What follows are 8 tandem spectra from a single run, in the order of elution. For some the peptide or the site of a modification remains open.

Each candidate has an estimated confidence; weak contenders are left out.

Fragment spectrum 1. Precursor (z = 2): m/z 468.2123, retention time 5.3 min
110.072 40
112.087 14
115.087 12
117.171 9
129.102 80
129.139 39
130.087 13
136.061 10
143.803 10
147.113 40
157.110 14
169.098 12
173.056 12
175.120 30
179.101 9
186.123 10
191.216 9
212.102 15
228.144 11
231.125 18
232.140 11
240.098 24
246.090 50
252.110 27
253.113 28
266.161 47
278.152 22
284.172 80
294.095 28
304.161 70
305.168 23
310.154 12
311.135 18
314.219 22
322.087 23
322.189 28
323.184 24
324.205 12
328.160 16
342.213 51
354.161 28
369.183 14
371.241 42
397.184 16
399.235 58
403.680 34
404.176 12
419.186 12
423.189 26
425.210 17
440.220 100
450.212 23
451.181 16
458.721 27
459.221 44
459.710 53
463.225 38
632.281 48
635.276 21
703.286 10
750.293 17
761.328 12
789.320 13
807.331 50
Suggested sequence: no confident match

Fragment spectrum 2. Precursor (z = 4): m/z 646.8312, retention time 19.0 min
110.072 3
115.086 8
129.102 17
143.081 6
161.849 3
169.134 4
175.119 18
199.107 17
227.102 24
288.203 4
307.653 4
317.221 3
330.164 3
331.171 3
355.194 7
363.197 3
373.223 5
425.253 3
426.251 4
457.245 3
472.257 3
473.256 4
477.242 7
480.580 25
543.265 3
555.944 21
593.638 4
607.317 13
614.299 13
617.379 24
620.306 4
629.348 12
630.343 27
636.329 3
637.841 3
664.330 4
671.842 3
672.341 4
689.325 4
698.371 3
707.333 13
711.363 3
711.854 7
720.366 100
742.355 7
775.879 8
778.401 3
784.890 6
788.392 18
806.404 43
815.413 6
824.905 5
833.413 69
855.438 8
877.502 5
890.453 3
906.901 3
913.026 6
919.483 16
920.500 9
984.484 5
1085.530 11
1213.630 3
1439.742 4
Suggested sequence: no peptide assigned

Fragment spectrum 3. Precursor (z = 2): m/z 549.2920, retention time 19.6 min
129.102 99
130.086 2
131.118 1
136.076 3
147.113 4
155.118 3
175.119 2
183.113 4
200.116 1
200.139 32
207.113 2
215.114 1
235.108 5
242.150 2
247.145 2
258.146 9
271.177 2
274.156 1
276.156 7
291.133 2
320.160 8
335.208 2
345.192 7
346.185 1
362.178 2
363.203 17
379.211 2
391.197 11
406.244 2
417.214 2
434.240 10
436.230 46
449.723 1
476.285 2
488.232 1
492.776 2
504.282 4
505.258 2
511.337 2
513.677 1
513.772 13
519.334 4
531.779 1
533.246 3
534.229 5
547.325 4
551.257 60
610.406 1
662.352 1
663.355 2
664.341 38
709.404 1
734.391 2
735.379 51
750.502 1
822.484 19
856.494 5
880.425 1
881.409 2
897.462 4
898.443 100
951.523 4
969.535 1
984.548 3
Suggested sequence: KAYGPFSAEK (35%) or another sequence or form (65%)
Fragment matches: y1-H2O 129.102, y1-NH3 130.086, Imm-Y 136.076, y1 147.113, b2-NH3 183.113, b2 200.139, int(AY-CO) 207.113, int(AY) 235.108, y2-H2O 258.146, y2 276.156, a3 335.208, b3-H2O 345.192, b3 363.203, y8++ 449.723, b6 664.341, y7 735.379, y8-H2O 880.425, y8-NH3 881.409, y8 898.443
Probably co-isolated: AKYAINGFGR (2+), giving y1 175.119, y3 379.211, b4 434.240, y4 436.230, b5 547.325, y6 663.355, y7 734.391, y8 897.462

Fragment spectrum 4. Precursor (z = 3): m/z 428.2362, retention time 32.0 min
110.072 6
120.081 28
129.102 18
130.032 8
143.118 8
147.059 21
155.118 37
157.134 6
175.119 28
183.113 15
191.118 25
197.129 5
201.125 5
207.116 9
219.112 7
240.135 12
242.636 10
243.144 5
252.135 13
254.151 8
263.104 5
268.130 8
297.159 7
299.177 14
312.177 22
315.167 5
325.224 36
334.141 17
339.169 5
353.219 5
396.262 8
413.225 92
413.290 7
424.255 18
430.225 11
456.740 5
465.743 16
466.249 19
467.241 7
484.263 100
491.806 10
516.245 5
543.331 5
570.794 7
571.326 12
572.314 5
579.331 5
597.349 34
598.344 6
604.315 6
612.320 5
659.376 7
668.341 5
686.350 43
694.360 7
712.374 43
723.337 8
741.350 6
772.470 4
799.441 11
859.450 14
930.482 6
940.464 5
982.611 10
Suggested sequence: unidentified

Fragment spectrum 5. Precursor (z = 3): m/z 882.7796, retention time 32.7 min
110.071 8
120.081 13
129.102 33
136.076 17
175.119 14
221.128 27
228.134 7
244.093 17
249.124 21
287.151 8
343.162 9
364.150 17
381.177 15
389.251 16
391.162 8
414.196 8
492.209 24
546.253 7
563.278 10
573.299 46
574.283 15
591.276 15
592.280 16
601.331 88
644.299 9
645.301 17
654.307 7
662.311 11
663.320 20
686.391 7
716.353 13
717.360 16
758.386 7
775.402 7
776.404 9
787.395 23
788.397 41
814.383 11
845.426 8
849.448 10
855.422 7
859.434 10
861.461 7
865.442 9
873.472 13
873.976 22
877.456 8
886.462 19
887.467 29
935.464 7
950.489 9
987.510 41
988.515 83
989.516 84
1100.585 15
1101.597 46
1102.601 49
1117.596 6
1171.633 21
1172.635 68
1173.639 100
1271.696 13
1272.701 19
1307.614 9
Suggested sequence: unassigned
A peptide near this m/z would explain some peaks: TFDQVAITVADPDTIR (2+), giving y1 175.119, b2 249.124, b3 364.150, y3 389.251, b4 492.209, b5 591.276, y5 601.331, b6 662.311, y6 716.353, b7 775.402, y7 787.395, y8 886.462, y9 987.510, y11 1171.633

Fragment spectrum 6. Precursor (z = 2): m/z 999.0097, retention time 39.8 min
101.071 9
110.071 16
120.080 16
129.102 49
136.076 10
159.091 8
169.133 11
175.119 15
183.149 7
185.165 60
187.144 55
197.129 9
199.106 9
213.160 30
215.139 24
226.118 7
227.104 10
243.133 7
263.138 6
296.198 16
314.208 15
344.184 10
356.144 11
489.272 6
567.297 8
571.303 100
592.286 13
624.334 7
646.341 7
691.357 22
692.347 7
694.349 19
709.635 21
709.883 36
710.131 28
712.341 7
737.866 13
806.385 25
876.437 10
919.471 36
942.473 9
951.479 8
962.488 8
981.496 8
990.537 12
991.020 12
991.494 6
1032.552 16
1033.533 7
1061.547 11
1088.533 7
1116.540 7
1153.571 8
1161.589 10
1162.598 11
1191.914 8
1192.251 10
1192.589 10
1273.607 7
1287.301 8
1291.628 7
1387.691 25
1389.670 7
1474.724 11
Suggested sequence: not identified

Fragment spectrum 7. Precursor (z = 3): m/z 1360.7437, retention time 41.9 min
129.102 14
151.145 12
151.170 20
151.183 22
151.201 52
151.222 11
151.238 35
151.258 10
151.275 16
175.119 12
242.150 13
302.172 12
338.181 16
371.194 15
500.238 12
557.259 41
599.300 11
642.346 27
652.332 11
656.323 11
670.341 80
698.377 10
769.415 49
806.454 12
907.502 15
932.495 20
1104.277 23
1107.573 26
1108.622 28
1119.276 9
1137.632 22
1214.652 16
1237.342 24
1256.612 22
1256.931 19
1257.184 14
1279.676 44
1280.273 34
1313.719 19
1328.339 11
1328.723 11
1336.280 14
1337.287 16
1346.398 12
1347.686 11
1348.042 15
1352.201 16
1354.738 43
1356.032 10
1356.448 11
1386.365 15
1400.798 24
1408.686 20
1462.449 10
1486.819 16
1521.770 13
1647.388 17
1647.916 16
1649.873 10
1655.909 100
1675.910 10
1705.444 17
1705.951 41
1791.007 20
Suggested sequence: unassigned

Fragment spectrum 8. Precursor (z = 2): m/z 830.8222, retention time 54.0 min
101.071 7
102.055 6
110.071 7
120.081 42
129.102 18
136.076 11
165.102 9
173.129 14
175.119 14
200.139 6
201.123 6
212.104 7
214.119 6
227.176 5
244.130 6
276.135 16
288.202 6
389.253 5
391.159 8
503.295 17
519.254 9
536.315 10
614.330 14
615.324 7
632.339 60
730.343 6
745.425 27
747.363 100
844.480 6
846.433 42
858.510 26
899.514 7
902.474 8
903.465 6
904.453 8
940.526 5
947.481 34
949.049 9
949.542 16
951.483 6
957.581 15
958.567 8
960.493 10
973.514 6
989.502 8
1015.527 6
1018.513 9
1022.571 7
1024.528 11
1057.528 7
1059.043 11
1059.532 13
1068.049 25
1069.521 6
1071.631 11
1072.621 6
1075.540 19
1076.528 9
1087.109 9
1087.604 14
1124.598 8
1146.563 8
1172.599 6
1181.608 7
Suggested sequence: no reliable match
A peptide near this m/z would explain some peaks: FQDKILIVNLSQLERVFEAGATVDENTLR (4+), giving y1 175.119, b2 276.135, y2 288.202, y3 389.253, b3 391.159, y4 503.295, b4 519.254, b5 632.339, b6 745.425, y6 747.363, y7 846.433, b7 858.510, y8 947.481, b8 957.581, y9 1018.513, y10 1075.540

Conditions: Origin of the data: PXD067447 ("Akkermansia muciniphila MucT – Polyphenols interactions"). This sample is of Akkermansia muciniphila ATCC BAA-835 origin. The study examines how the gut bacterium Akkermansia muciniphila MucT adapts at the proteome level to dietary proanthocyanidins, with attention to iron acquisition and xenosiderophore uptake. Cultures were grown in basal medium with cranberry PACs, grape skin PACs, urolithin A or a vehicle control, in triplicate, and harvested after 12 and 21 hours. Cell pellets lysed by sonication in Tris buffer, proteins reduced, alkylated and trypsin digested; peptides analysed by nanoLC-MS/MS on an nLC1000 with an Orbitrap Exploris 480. The digesting enzyme was trypsin. The fragmentation method was HCD, and the measurements were made on Orbitrap Exploris 480.